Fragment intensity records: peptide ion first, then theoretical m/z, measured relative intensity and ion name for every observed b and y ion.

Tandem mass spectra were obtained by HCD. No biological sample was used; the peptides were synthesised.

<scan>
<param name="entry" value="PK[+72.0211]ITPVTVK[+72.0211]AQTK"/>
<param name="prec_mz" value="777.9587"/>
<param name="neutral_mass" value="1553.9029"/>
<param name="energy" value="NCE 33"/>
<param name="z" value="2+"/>
<x>147.113 248.160 298.176 376.219 411.260 447.256 512.308 522.308 609.361 647.372 708.429 746.441 809.477 847.488 908.545 946.557 1043.609 1108.661 1144.657 1257.741 1457.857</x>
<ab>1.5 7.9 100.0 4.7 34.4 14.3 19.9 1.2 1.0 17.9 2.6 6.0 2.2 11.8 2.9 2.7 59.0 1.3 34.7 25.1 2.6</ab>
<ion>"y1+" "y2+" "b2+" "y3+" "b3+" "y4+" "b4+" "y9++" "b5+" "y5+" "b6+" "y6+" "b7+" "y7+" "b8+" "y8+" "y9+" "b9+" "y10+" "y11+" "y12+"</ion>
</scan>

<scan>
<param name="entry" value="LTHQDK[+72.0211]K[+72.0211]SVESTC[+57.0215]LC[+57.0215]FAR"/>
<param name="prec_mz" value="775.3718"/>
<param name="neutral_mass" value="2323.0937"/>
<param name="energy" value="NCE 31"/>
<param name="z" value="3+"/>
<x>175.119 215.139 246.156 298.145 352.198 393.224 398.203 464.212 498.261 541.777 591.312 595.283 655.833 666.339 699.349 765.358 795.400 826.370 829.888 927.418 995.516 1055.488 1082.548 1143.492 1181.616 1242.561 1310.659 1529.709</x>
<ab>100.0 8.9 83.6 10.4 28.2 37.4 17.4 1.6 91.7 56.7 12.4 10.6 24.1 14.5 35.3 1.5 98.7 4.7 11.1 9.1 57.6 3.3 50.7 8.0 20.2 3.2 12.4 1.9</ab>
<ion>"y1+" "b2+" "y2+" "b5++" "b3+" "y3+" "b6++" "y7++" "b7++" "b8++" "b9++" "b5+" "b10++" "y5+" "b11++" "y12++" "b6+" "y6+" "b13++" "y7+" "b7+" "y16++" "b8+" "y9+" "b9+" "y10+" "b10+" "y12+"</ion>
</scan>

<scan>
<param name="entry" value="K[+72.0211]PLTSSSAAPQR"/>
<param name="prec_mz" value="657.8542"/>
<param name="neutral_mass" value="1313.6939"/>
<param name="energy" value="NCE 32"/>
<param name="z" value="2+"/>
<x>175.119 298.176 303.178 315.172 400.230 402.204 411.260 422.724 471.267 512.308 542.305 557.796 629.337 716.369 803.401 904.448 1017.532 1114.585 1140.589</x>
<ab>67.6 50.6 1.0 7.4 25.1 8.4 87.5 6.8 13.6 13.3 16.5 24.3 38.6 19.6 81.4 100.0 76.7 64.1 5.6</ab>
<ion>"y1+" "b2+" "y2+" "y6++" "y3+" "y8++" "b3+" "b8++" "y4+" "b4+" "y5+" "y11++" "y6+" "y7+" "y8+" "y9+" "y10+" "y11+" "b11+"</ion>
</scan>

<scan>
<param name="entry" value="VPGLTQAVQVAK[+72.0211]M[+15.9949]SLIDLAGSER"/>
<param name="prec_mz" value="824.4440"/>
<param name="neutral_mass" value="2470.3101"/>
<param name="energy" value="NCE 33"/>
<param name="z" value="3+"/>
<x>175.119 197.128 254.150 367.234 391.194 448.215 519.252 632.336 667.377 747.363 766.446 860.447 894.504 920.498 993.573 1060.563 1064.610 1207.599</x>
<ab>100.0 77.7 45.7 25.5 17.8 20.3 19.6 18.0 18.8 35.8 24.2 82.0 33.2 51.3 21.1 42.9 19.7 27.2</ab>
<ion>"y1+" "b2+" "b3+" "b4+" "y3+" "y4+" "y5+" "y6+" "b7+" "y7+" "b8+" "y8+" "b9+" "b17++" "b10+" "y10+" "b11+" "y11+"</ion>
</scan>

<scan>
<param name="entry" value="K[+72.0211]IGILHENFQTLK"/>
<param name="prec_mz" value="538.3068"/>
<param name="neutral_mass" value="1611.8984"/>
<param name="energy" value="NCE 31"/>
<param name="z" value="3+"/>
<x>147.113 260.197 314.207 361.245 367.732 371.229 432.253 484.313 489.303 508.762 562.809 565.304 597.397 621.846 626.838 636.372 650.356 706.898 750.414 863.499 879.457 977.541 1016.516 1124.610 1129.600 1252.668 1299.706 1353.716</x>
<ab>35.4 15.5 18.4 12.8 7.0 11.0 3.5 9.2 4.5 45.2 1.3 26.0 1.3 6.5 0.3 5.2 100.0 26.6 11.9 0.3 32.8 0.9 22.9 2.8 1.4 2.6 0.4 0.4</ab>
<ion>"y1+" "y2+" "b2+" "y3+" "b6++" "b3+" "b7++" "b4+" "y4+" "y8++" "b9++" "y9++" "b5+" "y10++" "b10++" "y5+" "y11++" "y12++" "y6+" "b7+" "y7+" "b8+" "y8+" "b9+" "y9+" "b10+" "y11+" "b11+"</ion>
</scan>

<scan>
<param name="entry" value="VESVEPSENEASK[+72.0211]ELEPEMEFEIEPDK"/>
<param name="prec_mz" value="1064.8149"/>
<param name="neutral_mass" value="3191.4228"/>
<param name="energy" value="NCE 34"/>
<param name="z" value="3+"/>
<x>147.113 229.118 262.140 316.150 359.193 544.261 601.319 730.362 877.430 1006.473 1137.513 1258.543 1363.609</x>
<ab>36.7 37.1 20.6 44.0 100.0 18.6 18.0 13.5 10.6 7.1 13.5 9.4 51.4</ab>
<ion>"y1+" "b2+" "y2+" "b3+" "y3+" "b5+" "y5+" "y6+" "y7+" "y8+" "y9+" "b12+" "y11+"</ion>
</scan>

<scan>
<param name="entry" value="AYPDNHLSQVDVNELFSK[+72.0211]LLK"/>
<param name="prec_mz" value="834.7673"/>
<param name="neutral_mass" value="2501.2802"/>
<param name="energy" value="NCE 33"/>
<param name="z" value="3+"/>
<x>147.113 187.144 235.108 260.197 373.281 573.397 660.429 807.497 920.582 1049.624 1163.667 1240.559 1377.762</x>
<ab>80.8 22.7 55.3 40.4 31.7 30.5 80.5 100.0 97.3 39.0 62.6 24.2 25.5</ab>
<ion>"y1+" "y3++" "b2+" "y2+" "y3+" "y4+" "y5+" "y6+" "y7+" "y8+" "y9+" "b11+" "y11+"</ion>
</scan>

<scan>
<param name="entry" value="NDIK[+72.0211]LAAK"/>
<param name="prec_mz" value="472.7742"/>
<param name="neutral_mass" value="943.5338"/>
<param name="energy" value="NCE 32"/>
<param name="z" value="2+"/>
<x>147.113 218.150 230.077 289.187 301.697 343.161 358.239 364.203 402.271 543.277 602.387 656.361 715.471 727.398 798.436 830.498</x>
<ab>84.4 37.1 97.0 50.0 7.3 31.9 11.5 3.9 67.8 2.2 100.0 5.7 52.1 7.0 1.0 21.0</ab>
<ion>"y1+" "y2+" "b2+" "y3+" "y5++" "b3+" "y6++" "b6++" "y4+" "b4+" "y5+" "b5+" "y6+" "b6+" "b7+" "y7+"</ion>
</scan>

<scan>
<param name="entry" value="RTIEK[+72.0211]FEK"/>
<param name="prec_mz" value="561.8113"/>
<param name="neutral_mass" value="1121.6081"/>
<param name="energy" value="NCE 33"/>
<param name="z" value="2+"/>
<x>147.113 258.156 276.155 350.703 371.240 423.224 424.237 488.759 500.283 623.340 700.399 752.383 847.467 865.467 966.514 976.510</x>
<ab>98.7 4.0 35.4 22.1 12.8 18.2 4.2 9.2 65.0 15.6 79.9 4.9 62.5 14.2 9.2 100.0</ab>
<ion>"y1+" "b2+" "y2+" "b5++" "b3+" "y3+" "b6++" "b7++" "b4+" "y4+" "b5+" "y5+" "b6+" "y6+" "y7+" "b7+"</ion>
</scan>

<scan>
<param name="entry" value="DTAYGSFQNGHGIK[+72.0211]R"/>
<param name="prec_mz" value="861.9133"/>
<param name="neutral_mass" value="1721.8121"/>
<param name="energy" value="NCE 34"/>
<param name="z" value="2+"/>
<x>175.119 288.119 375.235 545.341 682.399 739.421 853.464 981.522 1272.644</x>
<ab>100.0 15.3 15.8 25.6 12.7 32.4 22.3 13.4 17.2</ab>
<ion>"y1+" "b3+" "y2+" "y4+" "y5+" "y6+" "y7+" "y8+" "y11+"</ion>
</scan>

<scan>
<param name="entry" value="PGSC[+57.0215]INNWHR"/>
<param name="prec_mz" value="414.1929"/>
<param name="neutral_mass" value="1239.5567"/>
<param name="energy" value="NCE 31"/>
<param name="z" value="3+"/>
<x>155.081 156.593 175.119 242.114 249.632 306.654 312.178 363.675 402.144 420.217 498.257 515.228 533.730 543.749 612.300 629.271 726.343 743.314 839.427 929.393</x>
<ab>29.2 1.5 100.0 12.1 8.8 2.0 69.0 3.1 38.9 5.4 27.9 10.3 1.6 2.4 27.1 7.1 51.8 3.5 11.7 0.8</ab>
<ion>"b2+" "y2++" "y1+" "b3+" "y3++" "y4++" "y2+" "y5++" "b4+" "y6++" "y3+" "b5+" "b9++" "y8++" "y4+" "b6+" "y5+" "b7+" "y6+" "b8+"</ion>
</scan>